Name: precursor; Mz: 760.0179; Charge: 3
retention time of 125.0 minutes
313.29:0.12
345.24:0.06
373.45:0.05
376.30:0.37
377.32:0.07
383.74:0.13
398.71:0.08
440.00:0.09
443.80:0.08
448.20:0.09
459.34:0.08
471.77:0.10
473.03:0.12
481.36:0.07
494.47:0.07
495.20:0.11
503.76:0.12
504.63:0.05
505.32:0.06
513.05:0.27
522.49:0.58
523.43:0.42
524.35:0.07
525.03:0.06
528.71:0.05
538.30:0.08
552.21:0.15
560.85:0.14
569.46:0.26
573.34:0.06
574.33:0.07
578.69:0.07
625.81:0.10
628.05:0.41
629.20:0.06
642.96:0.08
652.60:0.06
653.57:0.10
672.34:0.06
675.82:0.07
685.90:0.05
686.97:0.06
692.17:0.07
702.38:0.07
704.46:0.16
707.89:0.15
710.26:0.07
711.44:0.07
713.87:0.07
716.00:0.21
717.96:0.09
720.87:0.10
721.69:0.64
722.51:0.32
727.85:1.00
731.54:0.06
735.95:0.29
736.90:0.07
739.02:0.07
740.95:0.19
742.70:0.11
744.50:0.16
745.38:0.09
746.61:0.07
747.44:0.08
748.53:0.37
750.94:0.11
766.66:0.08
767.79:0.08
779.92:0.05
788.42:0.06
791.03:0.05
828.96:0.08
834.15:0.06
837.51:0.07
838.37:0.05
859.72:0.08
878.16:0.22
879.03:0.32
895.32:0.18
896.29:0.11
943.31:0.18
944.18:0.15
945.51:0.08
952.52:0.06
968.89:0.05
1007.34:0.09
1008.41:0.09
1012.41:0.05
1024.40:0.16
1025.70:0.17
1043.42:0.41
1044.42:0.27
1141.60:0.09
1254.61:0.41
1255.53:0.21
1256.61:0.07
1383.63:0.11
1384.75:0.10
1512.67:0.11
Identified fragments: 376.30 (y1 +K(tmt)), 383.74 (y4 2+ +NEM(ox)), 895.32 (y5 +E), 569.46 (y7 2+ +IE), 702.38 (y9 2+ +S(ph)V), 345.24 (b1 +(tmt)-D), 573.34 (b3 +VE), 704.46 (b4 +M), 1141.60 (b8), 1254.61 (b9 +I), 628.05 (b9 2+), 1383.63 (b10 +E), 1512.67 (b11 +E), 505.32 (y2-H2O), 653.57 (y9-H3PO4 2+), 739.02 (y11-H3PO4 2+), 473.03 (b7-H3PO4 2+), 1043.42 (b8-H3PO4), 707.89 (b11-H3PO4 2+), 513.05 (y6 2+ or b7-H2O 2+), 1024.40 (y6 or b7-H2O), 727.85 (precursor-H3PO4 3+), 377.32 (y1 isotope), 896.29 (y5 isotope), 1044.42 (b8-H3PO4 isotope), 1255.53 (b9 isotope), 1384.75 (b10 isotope)
Hits:
1. (tmt)-DVEMGNS(ph)VIEENEM(ox)K(tmt) (99%)
Mods: a TMT 6/10/11-plex tag on the N-terminus, phosphorylation on S7, oxidation on M14 and a TMT 6/10/11-plex tag on K15
Chemical formula: C85[13C]8H155N20[15N]2O37PS2
Mass error: +0.3 ppm
Backbone bonds with an ion: 9 of 14
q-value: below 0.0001
Species: Mus musculus

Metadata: The sample is from Mus musculus. Experimental condition: material: striatum; treatment: L-DOPA; extract: phosphopeptide enrichment (Fe-NTA). Proteolysis: trypsin. Mass spectrometer Orbitrap Fusion, fragmentation CID. Fragment tolerance: 0.5 m/z.